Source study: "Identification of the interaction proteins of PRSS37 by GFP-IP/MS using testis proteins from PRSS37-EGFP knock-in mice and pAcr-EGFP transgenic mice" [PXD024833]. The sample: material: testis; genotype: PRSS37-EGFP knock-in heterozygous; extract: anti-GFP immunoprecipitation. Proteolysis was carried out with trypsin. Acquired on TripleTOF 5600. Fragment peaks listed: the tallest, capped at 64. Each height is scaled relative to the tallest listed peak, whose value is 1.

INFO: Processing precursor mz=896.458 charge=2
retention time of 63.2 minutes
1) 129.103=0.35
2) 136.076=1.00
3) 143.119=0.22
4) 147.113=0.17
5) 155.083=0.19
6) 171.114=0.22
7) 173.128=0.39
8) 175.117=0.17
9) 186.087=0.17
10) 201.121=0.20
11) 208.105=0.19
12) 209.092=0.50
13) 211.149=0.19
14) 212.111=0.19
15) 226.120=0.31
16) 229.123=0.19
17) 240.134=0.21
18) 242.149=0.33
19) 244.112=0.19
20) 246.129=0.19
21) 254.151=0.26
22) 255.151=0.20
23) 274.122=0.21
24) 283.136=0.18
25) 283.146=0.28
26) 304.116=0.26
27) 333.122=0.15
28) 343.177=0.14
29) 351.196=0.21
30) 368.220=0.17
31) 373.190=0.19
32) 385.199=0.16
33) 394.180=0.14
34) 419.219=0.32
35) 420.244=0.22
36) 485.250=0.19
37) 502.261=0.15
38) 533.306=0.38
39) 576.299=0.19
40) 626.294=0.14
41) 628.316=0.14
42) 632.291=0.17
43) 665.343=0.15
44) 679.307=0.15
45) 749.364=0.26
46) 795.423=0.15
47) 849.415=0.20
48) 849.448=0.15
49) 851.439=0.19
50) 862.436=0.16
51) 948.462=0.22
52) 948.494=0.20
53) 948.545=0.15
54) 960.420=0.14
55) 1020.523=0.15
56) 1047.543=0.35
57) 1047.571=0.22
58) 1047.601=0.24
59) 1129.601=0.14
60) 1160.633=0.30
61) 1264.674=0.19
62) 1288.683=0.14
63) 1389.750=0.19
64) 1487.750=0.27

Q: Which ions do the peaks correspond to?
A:
  175.117 y1 +R
  576.299 y5
  849.415 y7 +C(cam)L
  948.494 y8 +V
  1047.571 y9 +V
  1160.633 y10 +I
  1288.683 y11 +Q
  1389.750 y12 +T
  201.121 b2 +VT
  632.291 b6
  1487.750 y13-NH3
  173.128 a2

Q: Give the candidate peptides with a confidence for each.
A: VTSDTQIVVC(cam)LLSSNR
Estimated confidence: 99%

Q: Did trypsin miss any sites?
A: No.